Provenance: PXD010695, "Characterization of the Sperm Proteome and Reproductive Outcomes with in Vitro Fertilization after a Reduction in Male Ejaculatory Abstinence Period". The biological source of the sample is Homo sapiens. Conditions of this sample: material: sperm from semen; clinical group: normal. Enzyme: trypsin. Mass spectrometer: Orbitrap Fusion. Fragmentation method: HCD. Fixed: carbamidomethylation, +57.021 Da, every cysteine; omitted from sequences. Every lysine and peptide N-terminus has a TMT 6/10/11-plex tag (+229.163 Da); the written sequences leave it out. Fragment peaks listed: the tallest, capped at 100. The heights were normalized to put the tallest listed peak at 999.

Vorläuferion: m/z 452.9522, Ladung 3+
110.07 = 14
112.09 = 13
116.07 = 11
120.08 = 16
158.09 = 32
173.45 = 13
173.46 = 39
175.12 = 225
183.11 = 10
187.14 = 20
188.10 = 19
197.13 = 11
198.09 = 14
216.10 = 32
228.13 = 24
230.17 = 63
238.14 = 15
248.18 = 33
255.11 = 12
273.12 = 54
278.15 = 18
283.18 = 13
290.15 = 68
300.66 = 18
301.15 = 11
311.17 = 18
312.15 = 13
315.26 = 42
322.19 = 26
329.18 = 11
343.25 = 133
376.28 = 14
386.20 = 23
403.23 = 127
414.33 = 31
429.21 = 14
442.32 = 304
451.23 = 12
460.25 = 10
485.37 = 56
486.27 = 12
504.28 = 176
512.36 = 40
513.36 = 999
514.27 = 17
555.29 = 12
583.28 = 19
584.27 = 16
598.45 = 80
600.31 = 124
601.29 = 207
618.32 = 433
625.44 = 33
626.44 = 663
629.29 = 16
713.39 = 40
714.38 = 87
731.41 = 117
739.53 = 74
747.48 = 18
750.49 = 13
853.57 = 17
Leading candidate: LVALLNTLDR
How sure: 99%
Other candidates: none
PTMs: only the fixed ones
Error: +0.6 ppm
Bonds covered: 9 of 9
Protein: Serine/threonine-protein phosphatase 2A activator (PTPA, Q15257)
Species: Homo sapiens
Precursor neutral mass: 1355.835 Da
Order not fixed by the main ion series: none
Annotated peaks:
  513.36 b3
  626.44 b4
  618.32 y5
  442.32 b2
  175.12 y1
  601.29 y5-17
  504.28 y4
  343.25 b1
  403.23 y3
  600.31 y5-18
  731.41 y6
  714.38 y6-17
  598.45 a4
  739.53 b5
  290.15 y2
  230.17 whole tag
  485.37 a3
  273.12 y2-17
  315.26 a1
  713.39 y6-18
  216.10 internal-NT
  158.09 y1-17
  414.33 a2
  228.13 internal-LN
  386.20 y3-17
  188.10 internal-NT-28
  311.17 internal-LNT-18
  300.66 y5-18(2+)
  853.57 b6
  198.09 internal-NT-18
  112.09 imm. R-17
  486.27 y4-18
  329.18 internal-LNT
  301.15 y5-17(2+)